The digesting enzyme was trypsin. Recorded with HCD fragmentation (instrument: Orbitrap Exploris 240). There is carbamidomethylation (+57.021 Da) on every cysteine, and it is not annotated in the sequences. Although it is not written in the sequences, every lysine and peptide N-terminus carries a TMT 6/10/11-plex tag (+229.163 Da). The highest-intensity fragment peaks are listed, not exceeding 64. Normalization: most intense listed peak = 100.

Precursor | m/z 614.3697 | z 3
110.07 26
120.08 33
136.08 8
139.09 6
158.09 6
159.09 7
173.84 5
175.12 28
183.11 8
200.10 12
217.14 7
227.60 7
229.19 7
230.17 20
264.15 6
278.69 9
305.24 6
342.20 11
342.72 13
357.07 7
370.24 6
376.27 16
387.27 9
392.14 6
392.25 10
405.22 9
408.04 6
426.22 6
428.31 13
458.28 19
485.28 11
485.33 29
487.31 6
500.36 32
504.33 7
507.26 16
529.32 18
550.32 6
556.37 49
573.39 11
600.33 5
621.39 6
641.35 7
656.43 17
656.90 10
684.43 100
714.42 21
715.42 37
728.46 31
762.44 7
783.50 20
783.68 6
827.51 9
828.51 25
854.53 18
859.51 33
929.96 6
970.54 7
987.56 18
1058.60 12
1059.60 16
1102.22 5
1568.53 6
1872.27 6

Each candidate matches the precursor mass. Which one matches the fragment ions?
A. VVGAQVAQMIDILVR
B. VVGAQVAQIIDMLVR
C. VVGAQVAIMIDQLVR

A, VVGAQVAQMIDILVR. b and y ions with a match: 13 for A, 11 for B and 10 for C.

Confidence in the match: confident
Peaks accounted for: 175.12 is y1, 387.27 is y3, 500.36 is y4, 728.46 is y6, 859.51 is y7, 987.56 is y8, 1058.60 is y9, 428.31 is b2, 485.33 is b3, 556.37 is b4, 684.43 is b5, 783.50 is b6, 854.53 is b7, 158.09 is y1-NH3, 370.24 is y3-NH3, 970.54 is y8-NH3, 485.28 is y8-H2O 2+, 200.10 is int. AQ, 342.20 is int. IDI, 230.17 is whole tag